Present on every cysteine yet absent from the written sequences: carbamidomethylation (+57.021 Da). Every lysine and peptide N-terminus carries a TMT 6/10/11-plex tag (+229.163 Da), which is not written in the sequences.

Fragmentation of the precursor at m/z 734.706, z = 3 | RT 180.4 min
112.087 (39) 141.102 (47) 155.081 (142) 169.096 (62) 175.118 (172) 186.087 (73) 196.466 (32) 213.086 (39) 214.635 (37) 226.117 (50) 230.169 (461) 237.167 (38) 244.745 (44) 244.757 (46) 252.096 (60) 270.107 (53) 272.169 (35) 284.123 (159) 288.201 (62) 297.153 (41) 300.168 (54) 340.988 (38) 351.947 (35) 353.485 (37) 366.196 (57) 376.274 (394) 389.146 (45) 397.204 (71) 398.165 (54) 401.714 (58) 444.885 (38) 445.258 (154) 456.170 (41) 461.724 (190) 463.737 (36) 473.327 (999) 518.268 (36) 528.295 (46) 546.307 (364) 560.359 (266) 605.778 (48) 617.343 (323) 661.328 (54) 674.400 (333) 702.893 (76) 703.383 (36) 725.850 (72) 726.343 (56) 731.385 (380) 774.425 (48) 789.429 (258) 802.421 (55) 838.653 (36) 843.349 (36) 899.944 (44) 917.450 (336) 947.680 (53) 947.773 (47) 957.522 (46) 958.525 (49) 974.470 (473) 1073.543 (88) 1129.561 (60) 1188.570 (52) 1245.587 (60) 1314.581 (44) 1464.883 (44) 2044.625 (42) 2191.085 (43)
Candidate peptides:
1. GSATANADGVDGPADNSPK: confident, 99%
Elemental formula: C85[13C]8H150N24[15N]2O35
Explained intensity: 74%
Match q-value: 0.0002
Protein's organism: Chlamydomonas reinhardtii
Observed mass: 2201.096 Da
Stretches of unproven order: G1-A3, P13-A14
Interpreted peaks: internal-PA-CO (141.102), internal-GP (155.081), internal-PA (169.096), internal-AN (186.087), internal-GPA (226.117), cleaved tag (230.169), y2²⁺ (237.167), internal-DGP (270.107), y3-NH3²⁺ (272.169), internal-PAD (284.123), y1 (376.274), internal-PADN (398.165), b3 (445.258), y2 (473.327), b4-H2O (528.295), b4 (546.307), y3 (560.359), b5 (617.343), y4 (674.400), b6 (731.385), a7 (774.425), y5 (789.429), b7 (802.421), b8 (917.450), y7 (957.522), y7 isotope (958.525), b9 (974.470), b10 (1073.543), y9 (1129.561), b11 (1188.570), b12 (1245.587)

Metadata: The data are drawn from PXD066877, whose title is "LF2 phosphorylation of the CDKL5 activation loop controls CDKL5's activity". The sample was taken from Chlamydomonas reinhardtii. Enzymatic digestion was performed using trypsin. Frag. method: HCD.